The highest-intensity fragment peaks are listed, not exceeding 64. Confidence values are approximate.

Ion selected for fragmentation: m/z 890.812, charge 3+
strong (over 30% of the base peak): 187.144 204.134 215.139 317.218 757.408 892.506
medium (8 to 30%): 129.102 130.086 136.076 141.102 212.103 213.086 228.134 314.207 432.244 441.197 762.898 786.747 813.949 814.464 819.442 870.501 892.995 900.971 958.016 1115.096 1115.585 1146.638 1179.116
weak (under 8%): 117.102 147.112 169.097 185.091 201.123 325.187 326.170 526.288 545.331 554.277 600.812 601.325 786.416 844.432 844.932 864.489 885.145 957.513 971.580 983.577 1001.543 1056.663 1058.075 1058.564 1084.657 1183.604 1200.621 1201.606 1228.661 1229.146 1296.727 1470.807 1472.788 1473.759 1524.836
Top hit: TLVQNNC(cam)LTRPNIYLIPDIDLK(cam), 45% or TLVQNNC(cam)LTRPNIYLIPDID(cam)LK, 10%
Positional isomers that this scan does not fully resolve.
Precursor neutral mass: 2669.414 Da
Identified fragments, assuming the first: 187.144: a2, 757.408: y6, 215.139: b2, 317.218: y2, 204.134: y1, 441.197: PDID internal, 213.086: PD internal, 136.076: Imm-Y, 870.501: y7, 900.971: b15++, 314.207: b3, 228.134: VQ internal, 819.442: y20+++, 1115.096: y18++, 1179.116: y19++, 958.016: b16++ isotope, 762.898: b13++, 212.103: PN internal, 432.244: y3, 786.747: y19+++ isotope, 1146.638: y9, 983.577: y8, 545.331: y4, 325.187: PNI internal, 554.277: PDIDL internal, 844.932: b14++ isotope, 957.513: b16++, 1228.661: y20++, 885.145: precursor-NH3+++, 326.170: IPD internal, 786.416: y19+++, 864.489: y14++, 1200.621: b10, 1058.075: y17++, 1470.807: y12, 185.091: PD-CO internal, 844.432: b14++, 600.812: b10++, 1183.604: b10-NH3

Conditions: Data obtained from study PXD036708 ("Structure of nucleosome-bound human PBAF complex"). The sample material stems from Homo sapiens. Conditions of this sample: strain: Expi293F; material: purified recombinant PBAF complex bound to acetylated nucleosome; treatment: DSS cross-linking with ADP-BeF3. Protein cleavage by trypsin. The peptide ions were fragmented by HCD; the mass spectrometer was Q Exactive.